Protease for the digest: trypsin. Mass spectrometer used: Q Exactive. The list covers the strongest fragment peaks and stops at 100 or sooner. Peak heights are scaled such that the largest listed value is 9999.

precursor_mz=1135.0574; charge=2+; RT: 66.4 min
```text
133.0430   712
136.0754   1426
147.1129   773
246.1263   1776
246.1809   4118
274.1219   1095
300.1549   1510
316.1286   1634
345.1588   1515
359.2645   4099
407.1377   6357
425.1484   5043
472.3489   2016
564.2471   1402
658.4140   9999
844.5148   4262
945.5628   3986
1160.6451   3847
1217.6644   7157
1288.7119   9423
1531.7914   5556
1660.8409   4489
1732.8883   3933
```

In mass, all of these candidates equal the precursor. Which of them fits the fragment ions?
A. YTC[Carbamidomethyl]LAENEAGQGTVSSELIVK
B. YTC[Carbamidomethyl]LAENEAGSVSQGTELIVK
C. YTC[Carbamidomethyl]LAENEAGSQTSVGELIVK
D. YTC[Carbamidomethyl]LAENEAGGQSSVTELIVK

C: YTC[Carbamidomethyl]LAENEAGSQTSVGELIVK. In terms of matched b and y ions, the counts are 10 for A, 10 for B, 13 for C and 10 for D.

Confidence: 99%
Annotated peaks: {"imm. C(cam)": 133.0430, "imm. Y": 136.0754, "y1": 147.1129, "int C[Carbamidomethyl]L-CO": 246.1263, "y2": 246.1809, "int C[Carbamidomethyl]L": 274.1219, "int GEL": 300.1549, "int C[Carbamidomethyl]LA": 345.1588, "y3": 359.2645, "b3-H2O": 407.1377, "b3": 425.1484, "y4": 472.3489, "y6": 658.4140, "y8": 844.5148, "y9": 945.5628, "y11": 1160.6451, "y12": 1217.6644, "y13": 1288.7119, "y15": 1531.7914, "y16": 1660.8409}